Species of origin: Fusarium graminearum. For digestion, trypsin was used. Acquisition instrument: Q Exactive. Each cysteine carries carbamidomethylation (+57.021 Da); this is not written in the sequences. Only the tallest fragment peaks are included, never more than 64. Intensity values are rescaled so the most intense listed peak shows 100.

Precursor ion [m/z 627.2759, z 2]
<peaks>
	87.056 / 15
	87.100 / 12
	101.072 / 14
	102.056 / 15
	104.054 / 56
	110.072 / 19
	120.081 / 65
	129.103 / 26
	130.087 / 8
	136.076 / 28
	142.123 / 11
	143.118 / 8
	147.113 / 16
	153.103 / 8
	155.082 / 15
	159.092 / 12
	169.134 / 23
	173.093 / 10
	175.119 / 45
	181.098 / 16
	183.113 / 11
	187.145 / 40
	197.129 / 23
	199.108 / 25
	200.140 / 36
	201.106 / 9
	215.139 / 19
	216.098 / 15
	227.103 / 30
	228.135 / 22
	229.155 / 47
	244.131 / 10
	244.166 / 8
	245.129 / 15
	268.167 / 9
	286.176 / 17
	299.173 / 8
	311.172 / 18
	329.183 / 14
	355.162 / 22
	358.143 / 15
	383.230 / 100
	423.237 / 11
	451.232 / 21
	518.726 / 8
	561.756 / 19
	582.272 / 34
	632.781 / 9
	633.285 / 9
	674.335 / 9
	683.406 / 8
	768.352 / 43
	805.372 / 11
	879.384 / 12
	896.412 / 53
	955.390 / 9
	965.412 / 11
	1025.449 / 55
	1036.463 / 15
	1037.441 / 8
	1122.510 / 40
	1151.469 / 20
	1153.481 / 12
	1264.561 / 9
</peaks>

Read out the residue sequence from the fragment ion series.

Neutral precursor mass: 1252.537 Da, from m/z 627.2759 at charge 2+.

y series | from C-terminus | start H2O + H+ (19.018):
y1 175.119: +156.101 = R
y3 451.232: +276.113 = a gap that could be E + F
y4 582.272: +131.040 = M
y5 768.352: +186.080 = W
y6 896.412: +128.060 = Q
y7 1025.449: +129.037 = E
y8 1122.510: +97.061 = P
Beyond the last y ion, up to the whole peptide (MH+): 131.03 = M

These singly charged ions give only part of the sequence: MPEQWM[gap 276.113]R.

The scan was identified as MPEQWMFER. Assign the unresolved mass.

276.113: FE, 276.111 by calculation
The peptide's calculated mass is 1252.537 Da.

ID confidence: 99%
Annotated peaks:
- y1, 175.119
- y3, 451.232
- y4, 582.272
- y5, 768.352
- y6, 896.412
- y7, 1025.449
- y8, 1122.510
- y8^2, 561.756
- b3, 358.143
- y6-NH3, 879.384
- a2, 201.106
- int. PEQ, 355.162
- immonium Q, 101.072
- immonium E, 102.056
- immonium M, 104.054
- immonium F, 120.081
- immonium W, 159.092